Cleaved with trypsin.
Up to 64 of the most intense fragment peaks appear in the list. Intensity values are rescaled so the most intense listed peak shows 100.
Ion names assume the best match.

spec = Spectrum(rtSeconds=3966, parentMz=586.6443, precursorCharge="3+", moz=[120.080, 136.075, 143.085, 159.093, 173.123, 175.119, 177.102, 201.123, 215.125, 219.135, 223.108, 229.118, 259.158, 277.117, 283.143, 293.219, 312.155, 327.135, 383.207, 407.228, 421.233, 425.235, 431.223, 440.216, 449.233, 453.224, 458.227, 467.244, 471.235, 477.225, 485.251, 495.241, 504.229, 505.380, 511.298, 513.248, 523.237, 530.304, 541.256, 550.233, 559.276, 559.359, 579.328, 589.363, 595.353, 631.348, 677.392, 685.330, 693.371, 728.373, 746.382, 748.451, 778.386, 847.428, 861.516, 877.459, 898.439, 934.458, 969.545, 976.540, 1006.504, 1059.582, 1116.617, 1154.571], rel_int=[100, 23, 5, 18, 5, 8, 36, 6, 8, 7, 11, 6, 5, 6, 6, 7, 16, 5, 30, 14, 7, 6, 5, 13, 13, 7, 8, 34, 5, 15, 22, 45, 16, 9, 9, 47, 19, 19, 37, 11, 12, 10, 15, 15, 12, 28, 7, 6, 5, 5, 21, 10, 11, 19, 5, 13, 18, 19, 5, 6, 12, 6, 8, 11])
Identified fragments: b3 at 383.207, y6 at 631.348, y7 at 746.382, y8 at 847.428, y9 at 934.458, y5 at 530.304, imm. W at 159.093, b5-H2O at 579.328, y1 at 175.119, y7-H2O at 728.373, b6-H2O at 693.371
Sequence: [+26.0157]-LGWLTNLSTDTGANLR
Confidence in the match: 0.35
Precursor neutral mass: 1756.911 Da